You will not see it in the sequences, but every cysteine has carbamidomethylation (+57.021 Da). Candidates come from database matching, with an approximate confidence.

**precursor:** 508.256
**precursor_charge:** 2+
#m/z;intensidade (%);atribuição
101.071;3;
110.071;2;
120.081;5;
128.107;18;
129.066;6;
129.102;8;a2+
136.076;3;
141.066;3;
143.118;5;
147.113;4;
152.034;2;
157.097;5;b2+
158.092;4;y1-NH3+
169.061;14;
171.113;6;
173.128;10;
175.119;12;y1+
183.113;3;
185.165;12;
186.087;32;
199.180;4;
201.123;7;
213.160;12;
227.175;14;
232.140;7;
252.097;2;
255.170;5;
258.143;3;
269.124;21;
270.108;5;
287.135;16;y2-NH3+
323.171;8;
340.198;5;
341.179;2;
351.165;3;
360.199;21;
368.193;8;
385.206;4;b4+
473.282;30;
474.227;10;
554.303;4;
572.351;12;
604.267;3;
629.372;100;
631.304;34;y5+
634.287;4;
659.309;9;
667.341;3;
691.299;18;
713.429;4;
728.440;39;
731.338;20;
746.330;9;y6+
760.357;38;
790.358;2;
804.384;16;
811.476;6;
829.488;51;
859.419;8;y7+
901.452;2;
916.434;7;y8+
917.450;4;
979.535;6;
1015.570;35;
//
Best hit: VGLDPTEER
Posterior probability: 0.90
Modifications: none | Theoretical neutral mass: 1014.4982 Da | Bonds covered: 5 of 8 | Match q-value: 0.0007 | Order not shown by the fragments: P5-E8

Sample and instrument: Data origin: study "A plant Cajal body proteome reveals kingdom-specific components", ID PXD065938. Sample species: Nicotiana benthamiana. Formaldehyde-fixed leaves; FANS then FAPS of CoilinA-GFP particles, ultracentrifugation; or TurboID biotin labelling with streptavidin enrichment. SDS-PAGE in-gel digestion, C18 StageTips; nanoLC-MS/MS on Exploris 480 (top20 HCD) or Q Exactive HF (top7). Digestion of the proteins employed trypsin. Fragment peaks have been charge-reduced to 1+ wherever their charge could be determined.